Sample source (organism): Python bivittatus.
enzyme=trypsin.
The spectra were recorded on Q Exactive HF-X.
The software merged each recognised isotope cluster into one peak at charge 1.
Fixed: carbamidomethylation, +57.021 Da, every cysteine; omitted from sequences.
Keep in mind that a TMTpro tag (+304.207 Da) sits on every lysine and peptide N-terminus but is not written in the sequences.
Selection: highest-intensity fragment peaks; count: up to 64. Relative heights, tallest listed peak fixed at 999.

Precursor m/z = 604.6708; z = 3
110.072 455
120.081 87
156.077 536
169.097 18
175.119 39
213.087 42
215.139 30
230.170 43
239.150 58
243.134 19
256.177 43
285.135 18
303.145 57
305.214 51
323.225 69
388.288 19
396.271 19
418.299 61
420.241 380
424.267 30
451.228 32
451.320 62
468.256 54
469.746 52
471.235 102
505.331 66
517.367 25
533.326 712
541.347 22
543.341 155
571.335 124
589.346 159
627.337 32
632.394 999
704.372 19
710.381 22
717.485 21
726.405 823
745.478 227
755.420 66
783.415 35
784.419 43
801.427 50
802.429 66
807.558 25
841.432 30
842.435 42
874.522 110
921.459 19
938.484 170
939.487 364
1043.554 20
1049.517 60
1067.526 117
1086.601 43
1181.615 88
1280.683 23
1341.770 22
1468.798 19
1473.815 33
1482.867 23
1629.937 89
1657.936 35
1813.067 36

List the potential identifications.
DLVIEPDVRPAFH - 99%

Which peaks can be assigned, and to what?
632.394	b3
726.405	y6
533.326	b2
156.077	y1
110.072	imm H
420.241	b1
745.478	b4
938.484	y8
1067.526	y9
874.522	b5
471.235	y4
120.081	imm F
505.331	a2
1049.517	y9-H2O
303.145	y2
468.256	int(PDVR)
469.746	y8++
305.214	whole tag
1086.601	b7
256.177	int(VR)
213.087	int(PD)
627.337	y5
841.432	y7
215.139	int(IE-CO)
424.267	int(VRPA)
1341.770	b9
717.485	a4
243.134	int(IE)
921.459	y8-NH3
169.097	int(PA)
285.135	y2-H2O

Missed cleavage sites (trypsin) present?
No missed sites.

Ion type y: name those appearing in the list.
y1, y2, y4, y5, y6, y7, y8 and y9.

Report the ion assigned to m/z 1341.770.
Ion: b9. m/z: 1341.770. Corresponds to the first 9 residues (DLVIEPDVR), charge 1+.

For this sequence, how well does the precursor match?
The theoretical m/z is 604.6707, which gives an error of +0.2 ppm.